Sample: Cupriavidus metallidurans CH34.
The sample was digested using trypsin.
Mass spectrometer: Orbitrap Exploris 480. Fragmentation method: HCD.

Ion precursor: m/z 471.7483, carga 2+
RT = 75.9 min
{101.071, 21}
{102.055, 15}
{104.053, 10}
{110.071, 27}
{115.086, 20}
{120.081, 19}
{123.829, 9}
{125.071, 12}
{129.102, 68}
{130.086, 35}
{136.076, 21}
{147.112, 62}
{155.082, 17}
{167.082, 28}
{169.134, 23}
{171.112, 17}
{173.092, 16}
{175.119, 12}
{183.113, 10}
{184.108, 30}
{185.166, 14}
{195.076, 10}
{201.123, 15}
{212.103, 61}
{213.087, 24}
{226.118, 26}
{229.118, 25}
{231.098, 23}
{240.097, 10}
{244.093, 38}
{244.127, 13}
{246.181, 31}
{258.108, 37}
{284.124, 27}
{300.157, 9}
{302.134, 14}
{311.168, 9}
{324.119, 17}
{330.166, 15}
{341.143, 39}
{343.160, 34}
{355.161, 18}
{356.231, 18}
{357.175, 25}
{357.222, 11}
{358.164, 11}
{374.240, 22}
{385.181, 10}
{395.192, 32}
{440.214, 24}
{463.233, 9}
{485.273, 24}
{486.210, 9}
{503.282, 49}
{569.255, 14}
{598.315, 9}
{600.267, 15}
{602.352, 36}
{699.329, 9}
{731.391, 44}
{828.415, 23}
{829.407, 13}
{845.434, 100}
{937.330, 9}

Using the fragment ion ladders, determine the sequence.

Charge 2+ and m/z 471.7483 put the neutral mass of the precursor at 941.482 Da.

y ladder as read from the C-terminus, with water plus a proton (19.018) as the base:
y1 147.112: +128.094 = K
y2 246.181: +99.069 = V
y3 374.240: +128.059 = Q
y4 503.282: +129.042 = E
y5 602.352: +99.070 = V
y6 731.391: +129.039 = E
y7 845.434: +114.043 = N
From the final y ion to the whole peptide (MH+): 97.06 = P

Series: b; read from: N-terminus; start: a proton (1.007):
b2 212.103: +211.096 = possibly N + P
b3 341.143: +129.040 = E
b4 440.214: +99.071 = V
b5 569.255: +129.041 = E
Remaining mass between the last b ion and MH+ - H2O: 355.22 = unidentified residues

The peptide PNEVEQVK is the match, with a theoretical mass of 941.482 Da.

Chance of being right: 0.99
Explained peaks: 147.112 = y1+ +K | 246.181 = y2+ +V | 374.240 = y3+ +Q | 503.282 = y4+ +E | 602.352 = y5+ +V | 731.391 = y6+ +E | 845.434 = y7+ +N | 212.103 = b2+ +PN | 341.143 = b3+ +E | 440.214 = b4+ +V | 569.255 = b5+ +E | 129.102 = y1-H2O+ | 130.086 = y1-NH3+ | 356.231 = y3-H2O+ | 485.273 = y4-H2O+ | 828.415 = y7-NH3+ | 195.076 = b2-NH3+ | 324.119 = b3-NH3+ | 184.108 = a2+ | 463.233 = precursor-NH3++ | 201.123 = internal EV-CO | 229.118 = internal EV | 240.097 = internal EQ-H2O | 244.093 = internal NE | 258.108 = internal EQ | 343.160 = internal NEV | 357.175 = internal VEQ | 101.071 = immonium Q | 102.055 = immonium E